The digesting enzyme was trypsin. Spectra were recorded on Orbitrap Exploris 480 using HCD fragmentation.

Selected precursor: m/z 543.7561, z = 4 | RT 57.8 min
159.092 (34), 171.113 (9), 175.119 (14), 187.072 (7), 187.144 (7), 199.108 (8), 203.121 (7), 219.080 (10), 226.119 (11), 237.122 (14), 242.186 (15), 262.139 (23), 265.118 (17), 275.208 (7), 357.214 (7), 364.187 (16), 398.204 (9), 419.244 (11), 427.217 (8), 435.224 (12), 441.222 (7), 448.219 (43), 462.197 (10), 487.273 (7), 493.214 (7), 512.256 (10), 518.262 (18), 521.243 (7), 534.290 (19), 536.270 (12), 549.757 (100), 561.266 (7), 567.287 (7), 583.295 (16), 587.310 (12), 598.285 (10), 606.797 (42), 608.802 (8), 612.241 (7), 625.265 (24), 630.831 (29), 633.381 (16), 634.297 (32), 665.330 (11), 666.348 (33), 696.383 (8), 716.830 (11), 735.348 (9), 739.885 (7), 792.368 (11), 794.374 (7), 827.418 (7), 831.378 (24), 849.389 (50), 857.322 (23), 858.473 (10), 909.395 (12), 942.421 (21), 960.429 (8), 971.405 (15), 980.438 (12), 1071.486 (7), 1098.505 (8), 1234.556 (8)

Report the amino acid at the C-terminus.
That is lysine (K).

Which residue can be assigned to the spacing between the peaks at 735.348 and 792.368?
The step is 57.020; glycine (G) has residue mass 57.021 and matches it.

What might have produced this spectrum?
LKDMEVHMGGPQGGTWWDK
Probability: 99%
Next best: nothing close

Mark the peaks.
y2 at 262.139, y3 at 448.219, y4 at 634.297, y5 at 735.348, y6 at 792.368, y7 at 849.389, b2 at 242.186, b3 at 357.214, b7^2 at 427.217, b9^2 at 521.243, b10 at 1098.505, b10^2 at 549.757, b11^2 at 598.285, y7-H2O at 831.378, y8-NH3 at 960.429, imm(W) at 159.092